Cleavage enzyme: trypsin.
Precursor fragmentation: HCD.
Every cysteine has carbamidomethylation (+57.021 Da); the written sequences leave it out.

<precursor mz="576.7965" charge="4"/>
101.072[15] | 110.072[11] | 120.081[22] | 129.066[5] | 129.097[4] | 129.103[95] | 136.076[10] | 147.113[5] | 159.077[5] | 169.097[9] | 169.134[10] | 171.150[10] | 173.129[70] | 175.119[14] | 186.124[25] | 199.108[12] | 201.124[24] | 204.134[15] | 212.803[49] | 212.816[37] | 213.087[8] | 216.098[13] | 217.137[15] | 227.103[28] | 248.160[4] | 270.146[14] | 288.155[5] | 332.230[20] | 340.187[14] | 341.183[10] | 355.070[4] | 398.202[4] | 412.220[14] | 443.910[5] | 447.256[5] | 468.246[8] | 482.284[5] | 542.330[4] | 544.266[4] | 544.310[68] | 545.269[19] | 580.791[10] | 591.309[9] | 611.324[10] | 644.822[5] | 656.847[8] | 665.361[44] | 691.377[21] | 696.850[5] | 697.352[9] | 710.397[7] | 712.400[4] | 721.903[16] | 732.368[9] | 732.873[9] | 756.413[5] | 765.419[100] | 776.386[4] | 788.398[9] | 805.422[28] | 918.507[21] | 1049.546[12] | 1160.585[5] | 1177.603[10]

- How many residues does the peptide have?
  21 residues.

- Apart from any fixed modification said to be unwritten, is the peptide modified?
  No, there is none to report.

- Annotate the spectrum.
  101.072 Q immonium, 120.081 F immonium, 129.103 y1-H2O, 147.113 y1, 169.097 b2-NH3, 186.124 b2, 204.134 y2, 332.230 y3, 340.187 int(PEL), 341.183 int(PDK), 398.202 int(PDKG), 412.220 b4, 447.256 y4, 468.246 int(PELQ), 544.310 y5, 580.791 y10-NH3++, 644.822 y11-NH3++, 691.377 y6, 696.850 y12++, 732.368 y13++, 732.873 y13++ M+1, 788.398 y7-NH3, 805.422 y7, 918.507 y8, 1049.546 y9, 1160.585 y10-NH3, 1177.603 y10

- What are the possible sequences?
  GKPELQTSASQQMLNFPDKGK (confidence 0.99)

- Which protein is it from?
  Isoform 2 of SWI/SNF complex subunit SMARCC2 (SMARCC2, Q8TAQ2-2, Homo sapiens), residues 577 to 597.

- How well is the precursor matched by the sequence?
  We calculate m/z 576.7968, so the error is -0.5 ppm.

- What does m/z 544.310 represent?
  The annotation at m/z 544.310 is y5, which stands for the last 5 residues (PDKGK), charge 1+.

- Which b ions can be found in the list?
  b2 and b4.